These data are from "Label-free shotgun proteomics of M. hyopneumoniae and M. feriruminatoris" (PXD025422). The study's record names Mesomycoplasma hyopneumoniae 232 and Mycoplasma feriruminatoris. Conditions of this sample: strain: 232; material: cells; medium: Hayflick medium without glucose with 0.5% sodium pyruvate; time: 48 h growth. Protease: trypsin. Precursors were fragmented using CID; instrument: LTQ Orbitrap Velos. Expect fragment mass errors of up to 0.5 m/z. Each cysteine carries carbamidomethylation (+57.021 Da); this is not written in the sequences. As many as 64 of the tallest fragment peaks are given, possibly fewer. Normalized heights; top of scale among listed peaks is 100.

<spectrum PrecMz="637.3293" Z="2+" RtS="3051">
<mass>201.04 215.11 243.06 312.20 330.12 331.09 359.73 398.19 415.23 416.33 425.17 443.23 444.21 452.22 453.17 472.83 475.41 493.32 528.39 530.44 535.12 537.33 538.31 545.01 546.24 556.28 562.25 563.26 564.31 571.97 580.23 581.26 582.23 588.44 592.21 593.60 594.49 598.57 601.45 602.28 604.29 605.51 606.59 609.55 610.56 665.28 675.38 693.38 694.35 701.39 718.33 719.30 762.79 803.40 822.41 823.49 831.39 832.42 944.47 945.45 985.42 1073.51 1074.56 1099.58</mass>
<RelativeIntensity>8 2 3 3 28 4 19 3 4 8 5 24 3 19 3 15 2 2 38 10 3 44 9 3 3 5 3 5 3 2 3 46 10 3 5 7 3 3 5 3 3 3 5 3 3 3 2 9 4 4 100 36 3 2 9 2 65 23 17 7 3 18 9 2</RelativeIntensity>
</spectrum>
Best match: SIEIIHEYNR
ID confidence: high
Modified residues: none; Elemental formula: C56H88N16O18; Mass error: -1.7 ppm; Explained intensity: 84%; Order not shown by the fragments: S1-I2
Annotation: {"452.22": "y3 +YNR", "581.26": "y4 +E", "718.33": "y5 +H", "359.73": "y5++", "831.39": "y6 +I", "416.33": "y6++", "944.47": "y7 +I", "472.83": "y7++", "1073.51": "y8 +E", "537.33": "y8++", "201.04": "b2 +SI", "330.12": "b3 +E", "443.23": "b4 +I", "556.28": "b5 +I", "693.38": "b6 +H", "822.41": "b7 +E", "985.42": "b8 +Y", "1099.58": "b9 +N", "563.26": "y4-H2O", "312.20": "b3-H2O", "425.17": "b4-H2O", "675.38": "b6-H2O", "415.23": "a4", "528.39": "y8-H2O++ or a5", "444.21": "b4 13C", "453.17": "y3 13C", "582.23": "y4 13C", "694.35": "b6 13C", "719.30": "y5 13C", "823.49": "b7 13C", "832.42": "y6 13C", "945.45": "y7 13C", "1074.56": "y8 13C"}